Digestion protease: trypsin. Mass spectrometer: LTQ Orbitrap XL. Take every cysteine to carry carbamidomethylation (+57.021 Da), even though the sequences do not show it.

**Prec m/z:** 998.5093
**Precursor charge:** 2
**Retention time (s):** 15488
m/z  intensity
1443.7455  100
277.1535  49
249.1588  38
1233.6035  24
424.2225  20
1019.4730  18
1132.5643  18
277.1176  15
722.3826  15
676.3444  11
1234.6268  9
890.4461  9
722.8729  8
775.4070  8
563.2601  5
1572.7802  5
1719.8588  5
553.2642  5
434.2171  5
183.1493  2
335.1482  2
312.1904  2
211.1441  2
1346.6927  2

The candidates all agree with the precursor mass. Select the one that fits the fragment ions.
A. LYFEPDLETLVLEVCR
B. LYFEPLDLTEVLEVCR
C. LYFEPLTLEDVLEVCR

Best fit: C
Per candidate, the matched b and y ions number 13 for A, 14 for B and 17 for C.

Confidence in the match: 99%
Assignments: y2 335.15; y3 434.22; y4 563.26; y5 676.34; y6 775.41; y7 890.45; y8 1019.47; y9 1132.56; y10 1233.60; y11 1346.69; y12 1443.75; y12^2 722.38; y13 1572.78; y14 1719.86; b2 277.15; b3 424.22; b4 553.26; a2 249.16; int. PL-CO 183.15; int. PL 211.14; int. FE 277.12; int. PLT 312.19